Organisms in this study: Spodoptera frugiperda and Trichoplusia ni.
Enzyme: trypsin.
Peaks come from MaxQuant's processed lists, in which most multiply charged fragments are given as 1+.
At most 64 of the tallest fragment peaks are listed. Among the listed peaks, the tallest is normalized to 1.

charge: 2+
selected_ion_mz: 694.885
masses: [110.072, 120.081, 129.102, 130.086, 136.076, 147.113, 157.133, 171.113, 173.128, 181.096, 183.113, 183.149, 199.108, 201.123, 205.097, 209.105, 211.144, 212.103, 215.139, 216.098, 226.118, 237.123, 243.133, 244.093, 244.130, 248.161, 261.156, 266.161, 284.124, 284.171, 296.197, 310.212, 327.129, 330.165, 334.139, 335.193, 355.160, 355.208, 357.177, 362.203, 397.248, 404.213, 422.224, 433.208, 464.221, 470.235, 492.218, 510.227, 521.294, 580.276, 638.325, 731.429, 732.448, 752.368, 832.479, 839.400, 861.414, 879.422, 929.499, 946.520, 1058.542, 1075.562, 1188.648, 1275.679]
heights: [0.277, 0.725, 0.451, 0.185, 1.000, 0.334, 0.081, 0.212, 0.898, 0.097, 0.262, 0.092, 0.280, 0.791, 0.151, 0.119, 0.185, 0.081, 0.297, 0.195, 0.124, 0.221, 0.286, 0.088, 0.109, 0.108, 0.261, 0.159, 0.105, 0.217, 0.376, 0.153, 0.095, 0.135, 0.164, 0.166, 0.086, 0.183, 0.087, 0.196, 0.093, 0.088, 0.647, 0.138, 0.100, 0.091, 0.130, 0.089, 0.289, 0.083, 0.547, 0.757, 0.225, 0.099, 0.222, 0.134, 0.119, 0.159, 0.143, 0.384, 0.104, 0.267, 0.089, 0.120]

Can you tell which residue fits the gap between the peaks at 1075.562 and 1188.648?
The observed gap, 113.086, agrees with the residue mass of leucine or isoleucine (L/I), 113.084.

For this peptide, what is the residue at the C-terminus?
K, lysine.

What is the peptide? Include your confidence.
ISLENTPLVSSTK
How sure: very high

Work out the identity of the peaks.
147.113 is y1, 248.161 is y2, 335.193 is y3, 422.224 is y4, 521.294 is y5, 731.429 is y7, 832.479 is y8, 946.520 is y9, 1075.562 is y10, 1188.648 is y11, 1275.679 is y12, 201.123 is b2, 129.102 is y1-18, 130.086 is y1-17, 404.213 is y4-18, 929.499 is y9-17, 1058.542 is y10-17, 183.113 is b2-18, 296.197 is b3-18, 173.128 is a2, 171.113 is int. TP-28, 181.096 is int. TP-18, 183.149 is int. PL-28, 199.108 is int. TP, 211.144 is int. PL, 215.139 is int. LE-28, 216.098 is int. NT, 243.133 is int. LE, 244.093 is int. EN, 310.212 is int. PLV, 330.165 is int. SLE, 357.177 is int. LEN

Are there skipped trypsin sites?
There are none.

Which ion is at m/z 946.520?
At m/z 946.520 the ion is y9, which denotes the last 9 residues (NTPLVSSTK), charge 1+.

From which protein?
SFRICE_000868 (SFRICE_000868, A0A2H1VP18, Spodoptera frugiperda), residues 336 to 348; the same sequence is also encoded elsewhere (other genes: 1).

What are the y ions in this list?
y1, y2, y3, y4, y5, y7, y8, y9, y10, y11 and y12.